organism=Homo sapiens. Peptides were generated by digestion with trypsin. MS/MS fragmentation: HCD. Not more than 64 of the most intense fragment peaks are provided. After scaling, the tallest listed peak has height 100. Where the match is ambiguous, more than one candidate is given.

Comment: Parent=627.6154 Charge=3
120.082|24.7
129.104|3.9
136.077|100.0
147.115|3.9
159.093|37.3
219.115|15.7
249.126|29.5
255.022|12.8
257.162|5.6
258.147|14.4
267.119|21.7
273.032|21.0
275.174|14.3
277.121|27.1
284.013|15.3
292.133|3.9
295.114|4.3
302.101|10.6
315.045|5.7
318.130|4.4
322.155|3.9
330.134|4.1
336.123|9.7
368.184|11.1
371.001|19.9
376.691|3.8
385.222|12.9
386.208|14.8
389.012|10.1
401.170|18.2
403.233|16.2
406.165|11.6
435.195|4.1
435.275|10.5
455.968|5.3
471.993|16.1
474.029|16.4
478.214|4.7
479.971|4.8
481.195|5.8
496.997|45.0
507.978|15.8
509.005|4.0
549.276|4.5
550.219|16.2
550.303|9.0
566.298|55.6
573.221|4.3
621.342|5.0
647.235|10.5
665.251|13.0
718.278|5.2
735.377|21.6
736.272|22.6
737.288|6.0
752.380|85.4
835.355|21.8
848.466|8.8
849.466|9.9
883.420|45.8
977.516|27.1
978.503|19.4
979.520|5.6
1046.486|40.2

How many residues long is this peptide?
Its length is 15 residues.

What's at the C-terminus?
The residue is lysine (K).

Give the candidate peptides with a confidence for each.
YGDVDDAVYMWYQQK
Confidence: confident, 99%
Next best: none close

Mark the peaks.
  147.115 y1
  275.174 y2
  403.233 y3
  566.298 y4
  752.380 y5
  376.691 y5^2
  883.420 y6
  1046.486 y7
  336.123 b3
  435.195 b4
  550.219 b5
  665.251 b6
  835.355 b8
  129.104 y1-18
  257.162 y2-18
  258.147 y2-17
  385.222 y3-18
  386.208 y3-17
  549.276 y4-17
  368.184 y5-17^2
  647.235 b6-18
  718.278 b7-18
  267.119 int(YM-28)
  292.133 int(YQ)
  295.114 int(YM)
  302.101 int(DDA)
  318.130 int(MW)
  330.134 int(DVD)
  401.170 int(VDDA)
  478.214 int(WYQ)
  481.195 int(YMW)
  136.077 Imm-Y
  159.093 Imm-W

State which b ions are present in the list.
b3, b4, b5, b6 and b8.

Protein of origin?
Tigger transposable element-derived protein 7 (TIGD7, Q6NT04), residues 77 to 91.